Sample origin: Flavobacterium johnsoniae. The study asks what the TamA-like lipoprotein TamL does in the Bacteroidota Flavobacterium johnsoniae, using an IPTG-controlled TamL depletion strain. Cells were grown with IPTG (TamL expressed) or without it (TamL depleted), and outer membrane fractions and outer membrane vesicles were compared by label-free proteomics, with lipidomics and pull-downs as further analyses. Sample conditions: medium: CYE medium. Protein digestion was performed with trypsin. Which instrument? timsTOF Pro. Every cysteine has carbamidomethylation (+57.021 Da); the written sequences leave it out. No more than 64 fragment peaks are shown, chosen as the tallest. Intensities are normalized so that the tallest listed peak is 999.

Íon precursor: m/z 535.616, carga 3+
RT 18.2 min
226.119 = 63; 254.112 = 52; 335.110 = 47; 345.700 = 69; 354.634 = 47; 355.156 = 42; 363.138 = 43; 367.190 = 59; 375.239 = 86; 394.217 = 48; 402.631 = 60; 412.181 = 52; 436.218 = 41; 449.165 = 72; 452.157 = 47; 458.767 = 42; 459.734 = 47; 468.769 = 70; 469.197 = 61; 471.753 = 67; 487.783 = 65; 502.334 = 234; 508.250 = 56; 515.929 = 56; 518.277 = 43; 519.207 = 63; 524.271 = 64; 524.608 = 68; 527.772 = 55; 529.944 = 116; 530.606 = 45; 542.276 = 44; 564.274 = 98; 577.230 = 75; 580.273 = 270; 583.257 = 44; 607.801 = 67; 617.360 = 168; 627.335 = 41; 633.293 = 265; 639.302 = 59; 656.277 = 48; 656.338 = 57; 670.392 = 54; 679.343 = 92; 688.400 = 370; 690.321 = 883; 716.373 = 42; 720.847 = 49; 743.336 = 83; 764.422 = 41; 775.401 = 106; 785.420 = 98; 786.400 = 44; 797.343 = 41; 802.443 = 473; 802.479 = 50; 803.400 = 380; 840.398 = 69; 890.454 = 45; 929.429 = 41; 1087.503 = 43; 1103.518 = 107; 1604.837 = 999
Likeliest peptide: RPYTDGLNADKAGVK
Chance of being right: 99%
Not ruled out: none found
Modified residues: none | Cleavages seen: 7 of 14 | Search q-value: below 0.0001 | Stretches of unproven order: R1-T4, K11-K15
Fragment assignments:
226.119 = 63 = none; 254.112 = 52 = none; 335.110 = 47 = none; 345.700 = 69 = none; 354.634 = 47 = none; 355.156 = 42 = none; 363.138 = 43 = none; 367.190 = 59 = none; 375.239 = 86 = none; 394.217 = 48 = none; 402.631 = 60 = none; 412.181 = 52 = none; 436.218 = 41 = none; 449.165 = 72 = none; 452.157 = 47 = none; 458.767 = 42 = none; 459.734 = 47 = none; 468.769 = 70 = none; 469.197 = 61 = none; 471.753 = 67 = none; 487.783 = 65 = none; 502.334 = 234 = y5; 508.250 = 56 = none; 515.929 = 56 = none; 518.277 = 43 = b4; 519.207 = 63 = none; 524.271 = 64 = none; 524.608 = 68 = none; 527.772 = 55 = none; 529.944 = 116 = parent-NH3+++; 530.606 = 45 = none; 542.276 = 44 = none; 564.274 = 98 = none; 577.230 = 75 = none; 580.273 = 270 = none; 583.257 = 44 = none; 607.801 = 67 = b11-NH3++; 617.360 = 168 = y6; 627.335 = 41 = none; 633.293 = 265 = b5; 639.302 = 59 = none; 656.277 = 48 = none; 656.338 = 57 = none; 670.392 = 54 = y7-H2O; 679.343 = 92 = none; 688.400 = 370 = y7; 690.321 = 883 = b6; 716.373 = 42 = y14-NH3++; 720.847 = 49 = none; 743.336 = 83 = none; 764.422 = 41 = none; 775.401 = 106 = none; 785.420 = 98 = y8-NH3; 786.400 = 44 = none; 797.343 = 41 = none; 802.443 = 473 = y8; 802.479 = 50 = none; 803.400 = 380 = b7; 840.398 = 69 = none; 890.454 = 45 = none; 929.429 = 41 = none; 1087.503 = 43 = none; 1103.518 = 107 = b10; 1604.837 = 999 = parent